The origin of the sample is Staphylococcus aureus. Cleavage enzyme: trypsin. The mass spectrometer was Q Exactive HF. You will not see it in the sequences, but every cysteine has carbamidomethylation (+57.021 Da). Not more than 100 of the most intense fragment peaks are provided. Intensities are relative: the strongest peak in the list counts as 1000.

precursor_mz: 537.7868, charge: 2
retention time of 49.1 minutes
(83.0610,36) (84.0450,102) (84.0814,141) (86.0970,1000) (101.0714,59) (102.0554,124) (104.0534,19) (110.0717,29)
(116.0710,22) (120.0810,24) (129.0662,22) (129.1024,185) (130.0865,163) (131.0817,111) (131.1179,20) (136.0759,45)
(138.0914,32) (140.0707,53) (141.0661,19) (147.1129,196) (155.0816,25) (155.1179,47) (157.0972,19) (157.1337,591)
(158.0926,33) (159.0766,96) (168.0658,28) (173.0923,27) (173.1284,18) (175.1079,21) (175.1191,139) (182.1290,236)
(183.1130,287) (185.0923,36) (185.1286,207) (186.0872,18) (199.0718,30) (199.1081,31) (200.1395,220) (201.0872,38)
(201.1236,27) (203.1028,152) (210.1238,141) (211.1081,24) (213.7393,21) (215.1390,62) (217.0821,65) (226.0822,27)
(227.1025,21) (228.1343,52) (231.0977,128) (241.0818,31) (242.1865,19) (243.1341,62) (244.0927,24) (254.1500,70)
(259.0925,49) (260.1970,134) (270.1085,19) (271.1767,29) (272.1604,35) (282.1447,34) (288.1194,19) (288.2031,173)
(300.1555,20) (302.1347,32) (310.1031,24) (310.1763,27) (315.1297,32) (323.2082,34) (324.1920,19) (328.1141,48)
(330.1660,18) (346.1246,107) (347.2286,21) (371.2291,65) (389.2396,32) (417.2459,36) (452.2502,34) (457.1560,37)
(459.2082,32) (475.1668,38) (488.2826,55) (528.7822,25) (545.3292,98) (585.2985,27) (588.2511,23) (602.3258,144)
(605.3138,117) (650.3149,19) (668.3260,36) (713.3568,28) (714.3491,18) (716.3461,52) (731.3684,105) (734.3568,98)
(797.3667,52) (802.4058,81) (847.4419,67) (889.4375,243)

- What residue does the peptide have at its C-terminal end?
  Lysine (K)

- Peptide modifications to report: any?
  The answer is no.

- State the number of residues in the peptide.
  The peptide has 9 residues.

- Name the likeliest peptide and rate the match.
  QVIESEELK - 0.99

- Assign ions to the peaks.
  84.05 [imm(E-H2O)]; 84.08 [imm(K-NH3)]; 86.10 [imm(L/I)]; 101.07 [a1]; 102.06 [imm(E)]; 129.10 [y1-H2O]; 130.09 [y1-NH3]; 147.11 [y1]; 200.14 [a2]; 210.12 [b2-H2O]; 211.11 [b2-NH3]; 228.13 [b2]; 242.19 [y2-H2O]; 260.20 [y2]; 323.21 [b3-H2O]; 324.19 [b3-NH3]; 328.11 [internal-ESE-H2O]; 330.17 [internal-IES]; 346.12 [internal-ESE]; 371.23 [y3-H2O]; 389.24 [y3]; 452.25 [b4-H2O]; 459.21 [internal-IESE]; 475.17 [internal-ESEE]; 528.78 [p-H2O++]; 605.31 [y5]; 668.33 [b6-H2O]; 716.35 [y6-H2O]; 734.36 [y6]; 797.37 [b7-H2O]; 847.44 [y7]

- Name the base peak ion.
  m/z 86.0970 corresponds to imm(L/I), i.e. the immonium ion of leucine or isoleucine.

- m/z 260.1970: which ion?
  The identity of the m/z 260.1970 peak is y2: the last 2 residues (LK), charge 1+.

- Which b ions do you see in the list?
  b2.

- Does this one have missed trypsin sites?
  Count: 0.